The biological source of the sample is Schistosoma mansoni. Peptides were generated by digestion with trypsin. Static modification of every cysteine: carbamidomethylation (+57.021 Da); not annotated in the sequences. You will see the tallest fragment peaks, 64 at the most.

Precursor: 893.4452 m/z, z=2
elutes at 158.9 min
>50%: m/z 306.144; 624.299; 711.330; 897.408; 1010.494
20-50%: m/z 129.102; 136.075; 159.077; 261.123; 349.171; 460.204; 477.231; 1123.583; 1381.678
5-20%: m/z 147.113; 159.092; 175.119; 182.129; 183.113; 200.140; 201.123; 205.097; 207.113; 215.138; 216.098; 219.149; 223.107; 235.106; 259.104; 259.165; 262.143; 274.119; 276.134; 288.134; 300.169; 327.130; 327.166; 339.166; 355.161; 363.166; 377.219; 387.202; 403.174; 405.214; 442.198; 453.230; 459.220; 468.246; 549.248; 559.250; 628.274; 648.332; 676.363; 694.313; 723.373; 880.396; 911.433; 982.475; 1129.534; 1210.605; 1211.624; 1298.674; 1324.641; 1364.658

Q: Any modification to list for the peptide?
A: Nope.

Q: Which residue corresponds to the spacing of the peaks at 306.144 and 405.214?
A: For a gap of 99.070, the match is valine (V), with residue mass 99.068.

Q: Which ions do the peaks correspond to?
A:
147.113 y1 +K
262.143 y2 +D
349.171 y3 +S
477.231 y4 +Q
624.299 y5 +F
711.330 y6 +S
897.408 y7 +W
1010.494 y8 +L
1123.583 y9 +L
1210.605 y10 +S
1324.641 y11 +N
1381.678 y12 +G
159.077 b2 +TG
306.144 b3 +F
405.214 b4 +V
129.102 y1-H2O
459.220 y4-H2O
460.204 y4-NH3
694.313 y6-NH3
880.396 y7-NH3
1364.658 y12-NH3
288.134 b3-H2O
387.202 b4-H2O
559.250 b6-NH3
377.219 a4
183.113 int. SL-H2O
201.123 int. SL
205.097 int. GF
207.113 int. SF-CO
216.098 int. QS
235.106 int. SF
259.104 int. GNS
274.119 int. WS
276.134 int. FQ
300.169 int. LW
363.166 int. SFQ
549.248 int. WSFQ
159.092 immonium W

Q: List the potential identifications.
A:
- TGFVGNSLLWSFQSDK 0.99

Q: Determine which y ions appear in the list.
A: y1, y2, y3, y4, y5, y6, y7, y8, y9, y10, y11 and y12.

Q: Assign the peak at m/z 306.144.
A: The peak at m/z 306.144 comes from b3, that is, the first 3 residues (TGF), charge 1+.

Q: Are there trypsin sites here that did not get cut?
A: No missed cleavages.

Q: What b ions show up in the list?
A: b2, b3 and b4.